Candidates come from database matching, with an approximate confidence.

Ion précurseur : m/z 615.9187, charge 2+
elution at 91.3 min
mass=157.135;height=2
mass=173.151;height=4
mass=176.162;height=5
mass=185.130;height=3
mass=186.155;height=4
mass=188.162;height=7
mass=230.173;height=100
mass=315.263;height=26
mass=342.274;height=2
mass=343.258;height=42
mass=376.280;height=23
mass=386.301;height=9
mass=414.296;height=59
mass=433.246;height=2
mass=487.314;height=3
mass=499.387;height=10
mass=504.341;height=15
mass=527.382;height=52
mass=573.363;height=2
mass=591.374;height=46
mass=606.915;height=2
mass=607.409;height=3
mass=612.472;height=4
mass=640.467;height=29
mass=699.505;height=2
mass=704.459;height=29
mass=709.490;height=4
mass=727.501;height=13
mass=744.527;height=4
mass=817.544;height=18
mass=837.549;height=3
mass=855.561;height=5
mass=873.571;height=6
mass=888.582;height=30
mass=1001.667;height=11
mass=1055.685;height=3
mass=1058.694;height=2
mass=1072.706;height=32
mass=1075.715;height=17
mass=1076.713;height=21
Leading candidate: (+229.16)-LALLSQK(+229.16) - 0.99
Modified residues: a TMT 6/10/11-plex tag on the N-terminus and a TMT 6/10/11-plex tag on K7
Elemental formula: C51[13C]8H105N11[15N]2O14
Theoretical neutral mass: 1229.8113 Da
Precursor error: +9.4 ppm
Share of listed intensity explained: 82%
Bond coverage: 6 of 6
Protein match: Ferredoxin (Dhaf_2795, B8FXA0)
Position in protein: 584-590
Neutral mass: 1229.823 Da
Residues the ladder does not order: none
Peak assignments:
mass=157.135;height=2 int AL-CO
mass=173.151;height=4 ?
mass=176.162;height=5 ?
mass=185.130;height=3 int AL
mass=186.155;height=4 ?
mass=188.162;height=7 ?
mass=230.173;height=100 whole tag
mass=315.263;height=26 a1
mass=342.274;height=2 ?
mass=343.258;height=42 b1
mass=376.280;height=23 y1
mass=386.301;height=9 a2
mass=414.296;height=59 b2
mass=433.246;height=2 ?
mass=487.314;height=3 y2-NH3
mass=499.387;height=10 a3
mass=504.341;height=15 y2
mass=527.382;height=52 b3
mass=573.363;height=2 y3-H2O
mass=591.374;height=46 y3
mass=606.915;height=2 p-H2O++
mass=607.409;height=3 p-NH3++
mass=612.472;height=4 a4
mass=640.467;height=29 b4
mass=699.505;height=2 a5
mass=704.459;height=29 y4
mass=709.490;height=4 b5-H2O
mass=727.501;height=13 b5
mass=744.527;height=4 ?
mass=817.544;height=18 y5
mass=837.549;height=3 b6-H2O
mass=855.561;height=5 b6
mass=873.571;height=6 ?
mass=888.582;height=30 y6
mass=1001.667;height=11 ?
mass=1055.685;height=3 ?
mass=1058.694;height=2 ?
mass=1072.706;height=32 ?
mass=1075.715;height=17 ?
mass=1076.713;height=21 ?

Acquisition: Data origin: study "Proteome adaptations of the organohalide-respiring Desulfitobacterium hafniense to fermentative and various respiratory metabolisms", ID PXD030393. The analysed material came from Desulfitobacterium hafniense DCB-2. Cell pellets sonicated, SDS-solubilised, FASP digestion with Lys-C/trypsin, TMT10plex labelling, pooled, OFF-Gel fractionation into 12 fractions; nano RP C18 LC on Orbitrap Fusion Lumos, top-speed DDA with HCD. Conditions of this sample: strain: DCB-2; material: cells; extract: OFF-Gel peptide fraction; fraction: 12. Peptides were produced with trypsin as the protease. Instrument used: Orbitrap Fusion Lumos. Fragmentation used: HCD.